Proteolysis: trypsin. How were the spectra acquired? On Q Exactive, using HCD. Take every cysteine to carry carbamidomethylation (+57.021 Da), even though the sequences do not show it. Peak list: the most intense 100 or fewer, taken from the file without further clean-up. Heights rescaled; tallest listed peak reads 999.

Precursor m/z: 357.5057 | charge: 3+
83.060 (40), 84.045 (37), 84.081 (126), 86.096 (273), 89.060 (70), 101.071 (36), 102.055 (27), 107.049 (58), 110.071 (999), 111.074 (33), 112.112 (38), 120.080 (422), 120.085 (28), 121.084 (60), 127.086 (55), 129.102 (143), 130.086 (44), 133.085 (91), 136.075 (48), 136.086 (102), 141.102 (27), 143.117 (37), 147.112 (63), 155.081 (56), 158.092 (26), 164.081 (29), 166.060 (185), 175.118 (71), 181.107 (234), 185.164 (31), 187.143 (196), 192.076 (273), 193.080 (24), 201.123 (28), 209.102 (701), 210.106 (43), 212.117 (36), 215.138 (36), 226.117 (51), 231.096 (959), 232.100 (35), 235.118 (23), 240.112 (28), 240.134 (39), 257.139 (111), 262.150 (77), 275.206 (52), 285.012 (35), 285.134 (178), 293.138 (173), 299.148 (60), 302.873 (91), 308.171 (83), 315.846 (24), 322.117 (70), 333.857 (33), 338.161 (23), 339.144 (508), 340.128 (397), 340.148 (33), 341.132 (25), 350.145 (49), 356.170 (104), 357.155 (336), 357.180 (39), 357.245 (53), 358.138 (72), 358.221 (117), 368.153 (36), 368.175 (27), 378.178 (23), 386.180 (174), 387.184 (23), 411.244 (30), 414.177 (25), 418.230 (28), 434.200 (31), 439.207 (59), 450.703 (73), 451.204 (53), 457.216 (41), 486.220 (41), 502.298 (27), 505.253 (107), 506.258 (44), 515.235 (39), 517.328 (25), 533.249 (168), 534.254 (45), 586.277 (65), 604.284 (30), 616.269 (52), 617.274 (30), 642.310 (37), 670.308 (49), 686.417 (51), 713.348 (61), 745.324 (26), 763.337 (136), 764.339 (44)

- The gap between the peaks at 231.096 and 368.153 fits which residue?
  The residue matching the gap of 137.057 is histidine (H), residue mass 137.059.

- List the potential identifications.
  1) VAHFTFHPD (firm)

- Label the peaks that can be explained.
  110.071 → immonium H
111.074 → immonium H iso1
120.080 → immonium F
121.084 → immonium F iso1
143.117 → a2
231.096 → y2
232.100 → y2 iso1
308.171 → b3
350.145 → y3-18
356.170 → internal-AHF
368.153 → y3
386.180 → internal-HFT
387.184 → internal-HFT iso1
450.703 → y7^2
451.204 → y7^2 iso1
457.216 → internal-AHFT
486.220 → y8^2
533.249 → internal-HFTF
534.254 → internal-HFTF iso1
616.269 → y5
617.274 → y5 iso1
745.324 → y6-18
763.337 → y6
764.339 → y6 iso1

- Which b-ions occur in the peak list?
  b3.

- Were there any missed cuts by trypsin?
  Count: 0.

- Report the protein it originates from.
  2-oxoisovalerate dehydrogenase subunit beta, mitochondrial (Bckdhb, Q6P3A8), residues 49 to 57.

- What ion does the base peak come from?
  You are looking at immonium H at m/z 110.071, which corresponds to the immonium ion of histidine.